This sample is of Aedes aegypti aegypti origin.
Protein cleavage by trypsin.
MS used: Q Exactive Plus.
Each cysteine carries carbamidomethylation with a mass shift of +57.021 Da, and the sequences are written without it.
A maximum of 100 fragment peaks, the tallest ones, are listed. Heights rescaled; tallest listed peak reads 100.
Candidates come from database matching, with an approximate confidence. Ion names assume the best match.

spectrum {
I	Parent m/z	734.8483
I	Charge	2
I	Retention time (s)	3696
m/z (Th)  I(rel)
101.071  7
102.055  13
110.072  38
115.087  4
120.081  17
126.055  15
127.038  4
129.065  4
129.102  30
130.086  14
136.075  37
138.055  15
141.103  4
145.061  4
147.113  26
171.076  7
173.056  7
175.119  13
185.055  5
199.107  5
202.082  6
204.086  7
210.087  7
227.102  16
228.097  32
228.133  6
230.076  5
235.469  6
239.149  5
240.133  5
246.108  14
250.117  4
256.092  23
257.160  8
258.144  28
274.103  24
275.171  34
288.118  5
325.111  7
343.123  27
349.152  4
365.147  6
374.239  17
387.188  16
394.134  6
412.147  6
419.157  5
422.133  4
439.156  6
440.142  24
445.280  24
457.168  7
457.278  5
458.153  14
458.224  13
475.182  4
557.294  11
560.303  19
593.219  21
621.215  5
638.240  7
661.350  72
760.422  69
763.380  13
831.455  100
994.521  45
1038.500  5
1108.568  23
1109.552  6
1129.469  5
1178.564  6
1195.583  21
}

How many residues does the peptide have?
14 residues in total.

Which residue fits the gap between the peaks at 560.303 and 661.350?
Gap: 101.047 | Match: threonine (T) | Residue mass: 101.048

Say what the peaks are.
147.113 (y1) | 275.171 (y2) | 374.239 (y3) | 445.280 (y4) | 560.303 (y5) | 661.350 (y6) | 760.422 (y7) | 831.455 (y8) | 994.521 (y9) | 1108.568 (y10) | 173.056 (b2) | 274.103 (b3) | 475.182 (b5) | 638.240 (b6) | 129.102 (y1-18) | 130.086 (y1-17) | 257.160 (y2-18) | 258.144 (y2-17) | 1178.564 (y11-17) | 256.092 (b3-18) | 343.123 (b4-18) | 457.168 (b5-18) | 458.153 (b5-17) | 621.215 (b6-17) | 145.061 (a2) | 246.108 (a3) | 202.082 (internal SN) | 228.133 (internal VQ) | 288.118 (internal TDA) | 349.152 (internal NYA) | 365.147 (internal SNY) | 387.188 (internal AVTD) | 101.071 (immonium Q) | 136.075 (immonium Y)

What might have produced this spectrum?
DGTSNYAVTDAVQK (confidence 99%)

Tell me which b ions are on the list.
b2, b3, b5 and b6.

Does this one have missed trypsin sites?
No.